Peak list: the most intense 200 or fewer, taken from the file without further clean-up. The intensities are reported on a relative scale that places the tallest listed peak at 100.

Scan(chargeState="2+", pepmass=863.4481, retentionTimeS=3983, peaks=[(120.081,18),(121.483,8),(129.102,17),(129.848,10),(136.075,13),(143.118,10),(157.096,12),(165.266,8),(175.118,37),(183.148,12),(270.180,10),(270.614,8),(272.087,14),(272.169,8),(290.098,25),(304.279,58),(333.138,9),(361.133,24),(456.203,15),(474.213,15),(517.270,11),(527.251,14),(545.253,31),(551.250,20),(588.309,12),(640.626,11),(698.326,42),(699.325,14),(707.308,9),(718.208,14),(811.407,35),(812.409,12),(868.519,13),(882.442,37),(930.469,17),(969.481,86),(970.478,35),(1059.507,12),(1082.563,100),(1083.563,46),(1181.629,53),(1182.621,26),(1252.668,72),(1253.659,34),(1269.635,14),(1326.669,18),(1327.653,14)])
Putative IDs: {"SSDALAVLSALFGGFDR": "99%"}
Chemical formula: C77H120N20O25 | Theoretical neutral mass: 1724.8733 Da | Share of listed intensity explained: 66% | Backbone bonds with an ion: 11 of 16 | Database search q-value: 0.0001 | Protein match: Uncharacterized protein (TGGT1_287180, S7UN97) | Residues: 1416-1432 | Species: Toxoplasma gondii | Observed mass: 1724.882 Da | Order not shown by the fragments: S1-D3, G13-D16
Annotated peaks: 175.118 (y1 +R); 551.250 (y5); 698.326 (y6 +F); 811.407 (y7 +L); 882.442 (y8 +A); 969.481 (y9 +S); 1082.563 (y10 +L); 1181.629 (y11 +V); 1252.668 (y12 +A); 290.098 (b3 +SSD); 361.133 (b4 +A); 474.213 (b5 +L); 545.253 (b6 +A); 272.087 (b3-H2O); 456.203 (b5-H2O); 527.251 (b6-H2O); 333.138 (a4); 120.081 (imm. F); 699.325 (y6+i); 812.409 (y7+i); 970.478 (y9+i); 1083.563 (y10+i)

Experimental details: Origin (species): Toxoplasma gondii GT1. The study characterises Daughter Cell Scaffold proteins (DCS1, DCS2, PP2A-B2/DCS3) needed for cytokinetic abscission in Toxoplasma gondii tachyzoites. HA-tagged auxin-degradable strains and the parental Tir1 strain were used in anti-HA co-immunoprecipitations, with input and bound fractions analysed by mass spectrometry to find interacting partners. Conditions of this sample: material: tachyzoites. Digestion enzyme: trypsin. The instrument was Q Exactive.